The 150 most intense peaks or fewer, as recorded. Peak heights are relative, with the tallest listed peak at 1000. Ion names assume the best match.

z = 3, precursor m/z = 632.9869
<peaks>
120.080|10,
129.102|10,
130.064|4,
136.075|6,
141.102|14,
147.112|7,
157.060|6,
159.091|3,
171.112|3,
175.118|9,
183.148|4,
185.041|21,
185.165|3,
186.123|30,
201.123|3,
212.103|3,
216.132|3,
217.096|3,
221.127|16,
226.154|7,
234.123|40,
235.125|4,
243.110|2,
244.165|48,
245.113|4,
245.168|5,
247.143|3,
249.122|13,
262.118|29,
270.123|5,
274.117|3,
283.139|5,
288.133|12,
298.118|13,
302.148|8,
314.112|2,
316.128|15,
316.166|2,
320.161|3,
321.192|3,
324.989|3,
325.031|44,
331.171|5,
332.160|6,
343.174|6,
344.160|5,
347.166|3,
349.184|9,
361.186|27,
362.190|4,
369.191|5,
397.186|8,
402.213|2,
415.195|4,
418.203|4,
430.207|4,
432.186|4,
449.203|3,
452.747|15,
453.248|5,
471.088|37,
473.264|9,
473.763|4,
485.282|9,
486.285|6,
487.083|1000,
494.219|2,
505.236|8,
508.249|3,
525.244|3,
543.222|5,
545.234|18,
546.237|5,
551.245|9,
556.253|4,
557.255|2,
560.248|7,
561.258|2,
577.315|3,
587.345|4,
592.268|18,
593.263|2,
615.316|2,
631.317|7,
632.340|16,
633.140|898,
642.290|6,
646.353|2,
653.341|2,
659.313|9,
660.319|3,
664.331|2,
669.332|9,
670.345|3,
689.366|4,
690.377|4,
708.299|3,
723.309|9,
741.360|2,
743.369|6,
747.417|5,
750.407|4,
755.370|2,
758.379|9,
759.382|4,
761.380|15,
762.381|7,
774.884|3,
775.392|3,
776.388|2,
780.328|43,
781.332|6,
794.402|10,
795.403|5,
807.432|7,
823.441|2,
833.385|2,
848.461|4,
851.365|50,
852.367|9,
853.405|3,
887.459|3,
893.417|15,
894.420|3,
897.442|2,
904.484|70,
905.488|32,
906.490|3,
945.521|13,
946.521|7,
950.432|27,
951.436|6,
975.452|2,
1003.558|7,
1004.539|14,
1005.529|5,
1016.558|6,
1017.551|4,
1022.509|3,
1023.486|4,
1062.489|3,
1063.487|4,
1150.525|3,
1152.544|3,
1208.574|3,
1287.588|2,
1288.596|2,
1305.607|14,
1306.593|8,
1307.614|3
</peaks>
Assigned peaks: 120.080 imm(F) | 129.102 y1-18 | 136.075 imm(Y) | 147.112 y1 | 186.123 b1 | 226.154 y2-18 | 244.165 y2 | 245.168 y2 M+1 | 316.166 b6^2 | 321.192 a2 | 331.171 b2-18 | 332.160 b2-17 | 349.184 b2 | 369.191 y6^2 | 631.317 b6 | 669.332 y12^2 | 774.884 y15^2 | 775.392 y15^2 M+1 | 794.402 y7 | 795.403 y7 M+1 | 893.417 b8 | 894.420 b8 M+1 | 1004.539 y9 | 1306.593 b12-17
Putative peptide: [+57.0215]-KYPGGAFDPLGYSKDPK (prob. 35%) / another sequence or form (prob. 65%)
Observed mass: 1895.939 Da

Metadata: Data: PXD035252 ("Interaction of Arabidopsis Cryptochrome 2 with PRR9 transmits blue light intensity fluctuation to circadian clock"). Organism of origin: Arabidopsis thaliana. The sample: genotype: PRR9:PRR9-GFP transgenic; material: seedlings; treatment: blue light 40 µmol m-2 s-1; time: 5 h blue light from ZT0 (ZT5); medium: MS medium with 3% sucrose; extract: GFP-Trap immunoprecipitation of PRR9-GFP, on-bead trypsin digest. Digestion was done with trypsin. The instrument was Orbitrap Fusion Lumos, and the fragmentation method was HCD.